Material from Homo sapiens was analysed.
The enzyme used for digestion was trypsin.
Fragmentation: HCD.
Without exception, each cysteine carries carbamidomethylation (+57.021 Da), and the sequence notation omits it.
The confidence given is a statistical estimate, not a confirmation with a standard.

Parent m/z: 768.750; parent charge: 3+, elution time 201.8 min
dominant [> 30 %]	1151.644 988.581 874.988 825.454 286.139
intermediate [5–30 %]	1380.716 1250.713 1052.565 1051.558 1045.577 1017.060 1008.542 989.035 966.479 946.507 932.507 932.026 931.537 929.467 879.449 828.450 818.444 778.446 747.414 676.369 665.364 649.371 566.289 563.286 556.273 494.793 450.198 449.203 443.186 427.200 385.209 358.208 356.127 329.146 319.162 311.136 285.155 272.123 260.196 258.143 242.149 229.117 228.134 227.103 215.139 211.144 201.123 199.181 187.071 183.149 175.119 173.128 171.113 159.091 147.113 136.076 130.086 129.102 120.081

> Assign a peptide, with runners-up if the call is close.
1. (carb)-DLGNLVLRPFGLSTENFQIK, probability 0.99

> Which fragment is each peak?
imm F (120.081), y1-H2O+ (129.102), y1-NH3+ (130.086), y1+ (147.113), int(GLS) (258.143), y2+ (260.196), b2+ (272.123), int(LGN) (285.155), b3-H2O+ (311.136), b3+ (329.146), b4+ (443.186), b5+ (556.273), y5+ (649.371), y14++ (825.454), b15++ (828.450), y15++ (874.988), y7+ (879.449), y16++ (931.537), y8+ (966.479), y18-NH3++ (1008.542), y18++ (1017.060), y12+ (1380.716)

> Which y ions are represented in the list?
y1, y2, y5, y7, y8, y12, y14, y15, y16 and y18.

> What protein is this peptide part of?
Tetratricopeptide repeat protein 1 (TTC1, Q99614), residues 253 to 272.